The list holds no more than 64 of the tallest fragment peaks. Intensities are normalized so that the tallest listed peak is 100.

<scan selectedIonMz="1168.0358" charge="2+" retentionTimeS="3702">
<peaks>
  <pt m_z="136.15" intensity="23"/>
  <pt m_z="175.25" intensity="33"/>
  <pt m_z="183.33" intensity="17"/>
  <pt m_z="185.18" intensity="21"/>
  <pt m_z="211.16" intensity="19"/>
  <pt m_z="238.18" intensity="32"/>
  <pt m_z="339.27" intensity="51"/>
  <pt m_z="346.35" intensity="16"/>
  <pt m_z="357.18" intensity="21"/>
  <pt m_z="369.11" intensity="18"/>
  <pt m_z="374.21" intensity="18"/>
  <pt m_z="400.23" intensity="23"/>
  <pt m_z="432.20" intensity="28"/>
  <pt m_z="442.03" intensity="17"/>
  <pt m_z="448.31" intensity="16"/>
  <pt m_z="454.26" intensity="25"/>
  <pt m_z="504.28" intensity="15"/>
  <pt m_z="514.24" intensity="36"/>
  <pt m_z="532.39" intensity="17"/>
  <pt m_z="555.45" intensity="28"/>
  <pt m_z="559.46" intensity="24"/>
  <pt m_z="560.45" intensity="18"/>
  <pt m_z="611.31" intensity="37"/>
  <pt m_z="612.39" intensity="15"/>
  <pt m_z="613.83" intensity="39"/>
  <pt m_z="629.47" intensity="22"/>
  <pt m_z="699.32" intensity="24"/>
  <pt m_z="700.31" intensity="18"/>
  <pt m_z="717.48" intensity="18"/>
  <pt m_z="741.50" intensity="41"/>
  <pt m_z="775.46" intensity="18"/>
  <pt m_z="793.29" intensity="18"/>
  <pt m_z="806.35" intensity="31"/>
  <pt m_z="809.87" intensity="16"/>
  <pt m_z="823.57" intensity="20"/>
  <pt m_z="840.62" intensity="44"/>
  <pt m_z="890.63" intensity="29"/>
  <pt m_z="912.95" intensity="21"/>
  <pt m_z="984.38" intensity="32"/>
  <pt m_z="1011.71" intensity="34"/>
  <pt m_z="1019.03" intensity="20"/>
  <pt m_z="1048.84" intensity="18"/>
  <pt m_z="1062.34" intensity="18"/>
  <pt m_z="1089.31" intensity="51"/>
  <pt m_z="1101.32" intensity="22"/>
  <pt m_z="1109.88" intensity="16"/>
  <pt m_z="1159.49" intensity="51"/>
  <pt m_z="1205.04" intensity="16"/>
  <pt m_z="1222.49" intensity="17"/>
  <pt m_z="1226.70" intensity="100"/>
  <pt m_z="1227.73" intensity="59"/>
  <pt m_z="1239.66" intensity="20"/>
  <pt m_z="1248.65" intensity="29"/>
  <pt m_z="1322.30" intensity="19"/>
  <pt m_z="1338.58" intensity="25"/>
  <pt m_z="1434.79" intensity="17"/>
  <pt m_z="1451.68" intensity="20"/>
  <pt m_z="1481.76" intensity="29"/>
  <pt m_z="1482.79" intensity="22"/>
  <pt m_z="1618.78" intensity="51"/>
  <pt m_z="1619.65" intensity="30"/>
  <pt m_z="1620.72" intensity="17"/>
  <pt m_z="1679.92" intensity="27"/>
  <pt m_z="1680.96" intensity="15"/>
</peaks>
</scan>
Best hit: GTPLYGQPSWWGDDEVDEKR
ID confidence: 99%
Molecular formula: C104H147N27O35 | Theoretical neutral mass: 2334.0553 Da | Mass error: +0.8 ppm | Explained intensity: 32% | Bonds covered: 10 of 19 | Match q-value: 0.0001 | Protein: Centrosomal protein of 170 kDa (CEP170, Q5SW79) | Protein positions: 173-192 | Protein's organism: Homo sapiens | Measured neutral mass: 2334.057 Da
Marked peaks: y18++ at 1089.31; y13 at 1618.78; parent-H2O++ at 1159.49; y1 at 175.25; y16++ at 984.38; b3-H2O at 238.18; y13 M+1 at 1619.65; y7 at 890.63; y10 at 1248.65; y3 at 432.20; b7-H2O at 699.32; imm Y at 136.15; y5-NH3 at 629.47; y6 at 775.46; b7 at 717.48; b5 at 532.39; y11 at 1434.79; y13++ at 809.87; a5 at 504.28

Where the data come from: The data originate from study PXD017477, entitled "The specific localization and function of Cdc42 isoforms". The specimen is from Homo sapiens. The study asks whether the two splice isoforms of CDC42, the ubiquitous (CDC42u) and the brain isoform (CDC42b), bind different partners. GFP-tagged constitutively active forms of each isoform, and a GFP-only control, were expressed in HEK cells and pulled down with GFP-Trap beads. Co-precipitated proteins were identified by LC-MS/MS with 4 replicates per condition. Sample details: strain: HEK; material: cell lysate; extract: GFP-Trap immunoprecipitation, on-bead trypsin/LysC digest; time: 2 days after transfection. Proteins were subjected to digestion with trypsin. The instrument in this experiment was Orbitrap Fusion; ions were fragmented by HCD. Low-resolution MS/MS; allow 0.5 m/z on fragment masses.